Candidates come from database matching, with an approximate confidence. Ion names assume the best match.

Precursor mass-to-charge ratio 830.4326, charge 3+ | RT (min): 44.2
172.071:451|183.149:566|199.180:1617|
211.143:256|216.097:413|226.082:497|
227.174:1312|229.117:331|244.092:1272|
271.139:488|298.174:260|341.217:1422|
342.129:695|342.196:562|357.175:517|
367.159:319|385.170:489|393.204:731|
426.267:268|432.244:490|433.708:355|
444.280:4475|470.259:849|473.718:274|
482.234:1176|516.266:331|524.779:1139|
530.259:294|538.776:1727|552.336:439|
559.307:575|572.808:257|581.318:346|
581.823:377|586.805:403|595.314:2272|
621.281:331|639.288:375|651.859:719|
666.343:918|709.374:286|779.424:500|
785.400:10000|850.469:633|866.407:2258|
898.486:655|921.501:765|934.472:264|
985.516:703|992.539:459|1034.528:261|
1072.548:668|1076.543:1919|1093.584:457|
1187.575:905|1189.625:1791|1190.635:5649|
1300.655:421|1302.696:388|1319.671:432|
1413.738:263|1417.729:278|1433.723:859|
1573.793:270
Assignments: 444.280 [y4]; 559.307 [y5]; 785.400 [y7]; 393.204 [y7^2]; 898.486 [y8]; 985.516 [y9]; 1072.548 [y10]; 1187.575 [y11]; 1300.655 [y12]; 1413.738 [y13]; 172.071 [b2]; 271.139 [b3]; 866.407 [b9]; 433.708 [b9^2]; 482.234 [b10^2]; 1076.543 [b11]; 538.776 [b11^2]; 1189.625 [b12]; 595.314 [b12^2]; 651.859 [b13^2]; 1417.729 [b14]; 709.374 [b14^2]; 426.267 [y4-18]; 473.718 [b10-17^2]; 530.259 [b11-17^2]; 586.805 [b12-17^2]; 1573.793 [b16-18]; 183.149 [int. PI-28]; 199.180 [int. IL-28]; 211.143 [int. PI]; 227.174 [int. IL]; 229.117 [int. LN[+0.9840]]; 298.174 [int. SIP]; 342.129 [int. PED]; 552.336 [int. PILLN[+0.9840]]
Leading candidate: GNVISSHGNPILLN[+0.9840]SSIPEDPSIK
Estimated confidence: near certain, 99%
Not ruled out: none close
Modified residues: deamidation on N14
Formula: C108H177N29O38
Error: -2.0 ppm
From protein: 5'-nucleotidase (NT5E, P21589)
Location: 298-321
Protein's organism: Homo sapiens
Residues whose order the peaks leave open: G1-N2, I4-N9, P18-E19, P21-K24

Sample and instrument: Sample origin: Homo sapiens. Enzymatic digestion was performed using trypsin. Dissociation method: HCD.